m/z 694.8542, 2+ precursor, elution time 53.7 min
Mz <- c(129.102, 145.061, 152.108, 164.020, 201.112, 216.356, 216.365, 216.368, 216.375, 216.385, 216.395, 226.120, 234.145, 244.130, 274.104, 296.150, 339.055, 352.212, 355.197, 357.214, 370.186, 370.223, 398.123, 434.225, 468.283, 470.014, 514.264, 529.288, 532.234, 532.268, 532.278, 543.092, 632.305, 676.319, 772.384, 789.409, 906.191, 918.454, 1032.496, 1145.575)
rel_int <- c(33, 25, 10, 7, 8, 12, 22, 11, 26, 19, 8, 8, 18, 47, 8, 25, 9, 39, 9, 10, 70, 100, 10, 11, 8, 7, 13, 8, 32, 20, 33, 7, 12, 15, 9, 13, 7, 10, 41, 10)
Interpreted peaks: y1-H2O+ at 129.10, b2+ at 145.06, b3-H2O+ at 226.12, y2+ at 234.15, b3+ at 244.13, b4+ at 357.21, y4+ at 434.23, y7-NH3+ at 772.38, y7+ at 789.41, y8+ at 918.45, y9+ at 1032.50, y10+ at 1145.58
Sequence: SGVINEQNLAESK (possible) or SGVINEQNIAESK (possible)
The sequence fits with Ile and with Leu.
Observed mass: 1387.694 Da

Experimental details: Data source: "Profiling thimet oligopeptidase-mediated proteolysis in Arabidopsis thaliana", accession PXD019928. Source organism: Arabidopsis thaliana. Enzyme: trypsin. MS instrument: Q Exactive HF-X.